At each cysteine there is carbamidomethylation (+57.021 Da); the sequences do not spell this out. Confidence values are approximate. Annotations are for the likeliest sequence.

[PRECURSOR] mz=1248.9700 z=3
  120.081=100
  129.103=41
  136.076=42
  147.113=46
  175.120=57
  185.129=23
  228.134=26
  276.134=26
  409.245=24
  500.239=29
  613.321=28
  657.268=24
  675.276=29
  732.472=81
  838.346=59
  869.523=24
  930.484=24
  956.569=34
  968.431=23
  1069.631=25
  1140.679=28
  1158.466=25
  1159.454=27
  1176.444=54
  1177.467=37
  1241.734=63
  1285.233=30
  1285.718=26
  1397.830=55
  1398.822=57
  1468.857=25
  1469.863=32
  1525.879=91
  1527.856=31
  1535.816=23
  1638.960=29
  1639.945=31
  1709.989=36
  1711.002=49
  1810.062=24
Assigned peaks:
147.11: y1
409.25: y3
732.47: y6
869.52: y7
956.57: y8
1069.63: y9
1140.68: y10
1241.73: y11
1397.83: y13
1468.86: y14
1525.88: y15
1638.96: y16
1709.99: y17
675.28: b8
1176.44: b14
129.10: y1-H2O
657.27: b8-H2O
1158.47: b14-H2O
1159.45: b14-NH3
185.13: AL internal
228.13: GGL internal
500.24: PTTEA internal
613.32: PTTEAL internal
120.08: immonium F
136.08: immonium Y
1398.82: y13 M+1
1469.86: y14 M+1
1711.00: y17 M+1
Putative IDs:
1) MDGGSGGLGSGDNAPTTEALFVALGAGVTALSHPLLYVK at M+1 - 90%
Formula: C165H263N43O54S
Measured neutral mass: 3743.888 Da (M+1 peak)
Residues the ladder does not order: M1-L8, G9-A14, P15-V22, G27-V28, P34-L36, Y37-V38

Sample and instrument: The sample was prepared from Homo sapiens. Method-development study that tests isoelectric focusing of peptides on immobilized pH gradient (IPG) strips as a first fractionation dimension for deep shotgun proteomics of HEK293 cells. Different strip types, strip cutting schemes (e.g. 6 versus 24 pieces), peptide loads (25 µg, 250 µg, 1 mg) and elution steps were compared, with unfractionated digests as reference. Conditions of this sample: run type: fraction series; strain: HEK293; material: cells; dose: 250 µg peptide; fraction: 04. Peptides were produced with trypsin as the protease. The data were collected using HCD fragmentation.